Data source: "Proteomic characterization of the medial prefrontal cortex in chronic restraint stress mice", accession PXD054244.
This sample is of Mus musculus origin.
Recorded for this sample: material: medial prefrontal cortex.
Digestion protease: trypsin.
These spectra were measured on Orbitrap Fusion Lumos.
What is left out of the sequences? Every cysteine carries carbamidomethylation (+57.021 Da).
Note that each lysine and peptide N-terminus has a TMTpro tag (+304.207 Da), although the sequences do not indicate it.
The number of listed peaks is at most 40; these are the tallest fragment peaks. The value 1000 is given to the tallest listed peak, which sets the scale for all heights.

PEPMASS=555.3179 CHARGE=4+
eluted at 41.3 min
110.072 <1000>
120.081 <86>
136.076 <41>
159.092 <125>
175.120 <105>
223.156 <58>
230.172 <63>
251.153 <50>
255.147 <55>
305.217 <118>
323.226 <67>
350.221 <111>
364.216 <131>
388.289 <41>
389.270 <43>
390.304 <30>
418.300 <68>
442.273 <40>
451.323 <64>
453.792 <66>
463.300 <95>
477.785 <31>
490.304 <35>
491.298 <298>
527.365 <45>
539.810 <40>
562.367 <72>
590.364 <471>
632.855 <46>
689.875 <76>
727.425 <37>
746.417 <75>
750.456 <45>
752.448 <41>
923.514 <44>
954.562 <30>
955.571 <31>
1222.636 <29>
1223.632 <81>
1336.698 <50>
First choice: WVHLNWGDEGLKR (prob. 99%)
Formula: C90[13C]14H158N24[15N]4O25
Calculated mass: 2217.2304 Da
Explained intensity: 77%
Backbone bonds with an ion: 9 of 12
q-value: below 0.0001
Precursor neutral mass: 2217.242 Da
Residues whose order the peaks leave open: G7-D8, G10-K12
What each peak is:
| m/z | ion |
|---|---|
| 110.072 | imm(H) |
| 159.092 | imm(W) |
| 175.120 | y1 |
| 223.156 | internal-HL-CO |
| 251.153 | internal-HL |
| 305.217 | whole tag |
| 350.221 | internal-VHL |
| 364.216 | b3 2+ |
| 389.270 | y4 2+ |
| 453.792 | y5 2+ |
| 463.300 | a1 |
| 477.785 | b5 2+ |
| 491.298 | b1 |
| 539.810 | y7 2+ |
| 562.367 | a2 |
| 590.364 | b2 |
| 632.855 | y8 2+ |
| 689.875 | y9 2+ |
| 727.425 | b3 |
| 746.417 | y10 2+ |
| 954.562 | b5 |
| 955.571 | b5 13C |